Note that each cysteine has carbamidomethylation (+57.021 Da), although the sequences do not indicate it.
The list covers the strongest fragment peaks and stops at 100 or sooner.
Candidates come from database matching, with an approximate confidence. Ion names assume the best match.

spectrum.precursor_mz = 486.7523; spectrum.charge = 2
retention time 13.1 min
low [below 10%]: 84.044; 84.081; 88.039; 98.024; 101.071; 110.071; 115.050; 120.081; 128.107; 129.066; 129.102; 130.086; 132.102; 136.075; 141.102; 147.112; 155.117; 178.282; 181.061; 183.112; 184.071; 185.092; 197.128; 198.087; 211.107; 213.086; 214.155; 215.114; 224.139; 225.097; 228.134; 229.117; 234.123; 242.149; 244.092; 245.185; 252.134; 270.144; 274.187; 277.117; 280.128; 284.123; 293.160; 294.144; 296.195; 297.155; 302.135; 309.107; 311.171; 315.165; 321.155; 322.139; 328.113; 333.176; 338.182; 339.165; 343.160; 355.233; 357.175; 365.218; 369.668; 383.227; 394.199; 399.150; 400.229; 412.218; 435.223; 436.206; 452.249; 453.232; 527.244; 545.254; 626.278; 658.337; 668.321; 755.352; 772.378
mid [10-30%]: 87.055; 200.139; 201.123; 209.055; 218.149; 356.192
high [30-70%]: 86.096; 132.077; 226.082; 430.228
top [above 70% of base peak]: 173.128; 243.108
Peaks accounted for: 147.11: y1 +K; 218.15: y2 +A; 333.18: y3 +D; 430.23: y4 +P; 545.25: y5 +D; 658.34: y6 +I; 772.38: y7 +N; 201.12: b2 +SL; 315.17: b3 +N; 755.35: b7; 129.10: y1-18; 130.09: y1-17; 200.14: y2-18; 412.22: y4-18; 527.24: y5-18; 183.11: b2-18; 297.16: b3-18; 173.13: a2; 185.09: DP-28 internal; 213.09: DP internal; 228.13: LN internal; 229.12: ID internal; 284.12: PDA internal; 328.11: DPD internal; 343.16: NID internal; 399.15: DPDA internal; 84.08: immonium K-17; 86.10: immonium L/I; 87.06: immonium N; 88.04: immonium D
Top hit: SLNIDPDAK
ID confidence: 99%
Close rivals: none found
Theoretical neutral mass: 971.4924 Da | Explained intensity: 53% | Bonds covered: 7 of 8 | Source protein: Endoplasmin (HSP90B1, P14625) | Species: Homo sapiens | Measured neutral mass: 971.490 Da | Termini: one end was not made by the enzyme

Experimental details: Sample organism: Homo sapiens. Conditioned media from leader and follower cultures; label-free LC-MS/MS proteomics on Orbitrap Fusion Lumos, searched against human UniProtKB/Swiss-Prot. The sample: material: conditioned medium; strain: leader subpopulation. The protease here was trypsin. Run on Thermo Orbitrap Fusion Lumos Tribrid, fragmented with HCD.